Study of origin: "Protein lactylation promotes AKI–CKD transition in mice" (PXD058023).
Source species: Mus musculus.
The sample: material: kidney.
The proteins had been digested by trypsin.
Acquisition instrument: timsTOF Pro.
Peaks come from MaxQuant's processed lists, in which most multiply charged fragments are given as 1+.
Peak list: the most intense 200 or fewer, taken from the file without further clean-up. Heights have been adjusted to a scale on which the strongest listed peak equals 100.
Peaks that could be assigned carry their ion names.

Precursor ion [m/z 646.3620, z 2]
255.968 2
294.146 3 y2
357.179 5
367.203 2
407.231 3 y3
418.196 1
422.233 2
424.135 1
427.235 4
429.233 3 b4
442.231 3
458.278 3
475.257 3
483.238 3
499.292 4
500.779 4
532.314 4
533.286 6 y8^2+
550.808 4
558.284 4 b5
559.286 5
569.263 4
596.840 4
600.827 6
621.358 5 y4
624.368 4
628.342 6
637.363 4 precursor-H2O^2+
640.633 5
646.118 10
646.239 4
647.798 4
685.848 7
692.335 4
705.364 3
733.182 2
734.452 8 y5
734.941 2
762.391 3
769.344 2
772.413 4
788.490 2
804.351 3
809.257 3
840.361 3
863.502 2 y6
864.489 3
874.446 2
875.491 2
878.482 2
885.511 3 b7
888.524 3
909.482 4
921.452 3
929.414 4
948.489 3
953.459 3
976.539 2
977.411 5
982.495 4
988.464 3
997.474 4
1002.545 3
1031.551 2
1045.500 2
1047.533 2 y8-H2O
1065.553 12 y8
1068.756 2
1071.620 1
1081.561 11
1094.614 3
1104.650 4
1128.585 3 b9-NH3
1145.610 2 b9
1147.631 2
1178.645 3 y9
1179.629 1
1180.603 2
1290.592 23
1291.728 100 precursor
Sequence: LLDSEIK(+86.04)IM(+15.99)K
Confidence: good, 90%
PTMs: hydroxyisobutyrylation on K7 and oxidation on M9
Monoisotopic mass: 1290.7105 Da
Error: -0.8 ppm
Intensity explained: 41%
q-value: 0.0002
Species: Mus musculus
Residues whose order the peaks leave open: D3-S4